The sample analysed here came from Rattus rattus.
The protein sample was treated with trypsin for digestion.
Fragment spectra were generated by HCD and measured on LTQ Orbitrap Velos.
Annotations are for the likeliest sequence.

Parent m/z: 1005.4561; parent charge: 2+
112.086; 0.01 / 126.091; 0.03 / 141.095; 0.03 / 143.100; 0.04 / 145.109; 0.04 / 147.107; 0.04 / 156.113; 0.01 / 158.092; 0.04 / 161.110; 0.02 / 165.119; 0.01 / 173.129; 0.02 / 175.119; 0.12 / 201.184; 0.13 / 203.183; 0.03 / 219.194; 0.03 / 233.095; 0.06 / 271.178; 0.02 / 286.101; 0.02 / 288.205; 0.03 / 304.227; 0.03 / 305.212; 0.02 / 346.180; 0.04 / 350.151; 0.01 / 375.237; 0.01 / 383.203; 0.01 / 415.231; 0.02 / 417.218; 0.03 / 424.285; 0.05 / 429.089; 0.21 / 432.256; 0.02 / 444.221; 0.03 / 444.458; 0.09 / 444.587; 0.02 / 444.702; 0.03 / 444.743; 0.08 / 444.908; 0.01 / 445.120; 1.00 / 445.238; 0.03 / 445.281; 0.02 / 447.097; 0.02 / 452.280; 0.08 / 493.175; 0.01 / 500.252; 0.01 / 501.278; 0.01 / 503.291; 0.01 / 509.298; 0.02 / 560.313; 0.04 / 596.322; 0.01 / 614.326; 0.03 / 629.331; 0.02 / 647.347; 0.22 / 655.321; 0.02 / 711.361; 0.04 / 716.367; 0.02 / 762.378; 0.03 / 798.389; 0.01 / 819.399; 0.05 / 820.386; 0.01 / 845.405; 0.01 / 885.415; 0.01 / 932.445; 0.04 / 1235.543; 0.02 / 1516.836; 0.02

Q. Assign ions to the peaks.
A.
* 647.35 = y7
* 175.12 = y1
* 452.28 = b1
* 424.29 = a1
* 560.31 = y6
* 711.36 = b4
* 932.45 = y10-CH4SO
* 158.09 = y1-NH3
* 288.21 = y2
* 762.38 = y8
* 271.18 = y2-NH3
* 509.30 = b2
* 1235.54 = y13-CH4SO
* 305.21 = whole tag
* 629.33 = y7-H2O
* 415.23 = y4-NH3
* 432.26 = y4
* 503.29 = y5
* 885.42 = b6
* 596.32 = b3
* 375.24 = y3
* 112.09 = imm(R-NH3)
* 845.41 = y9-CH4SO
* 798.39 = b5

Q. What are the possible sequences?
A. [+304.2054]-FGSDSSESM[+15.9949]DSGAGSIR (99%)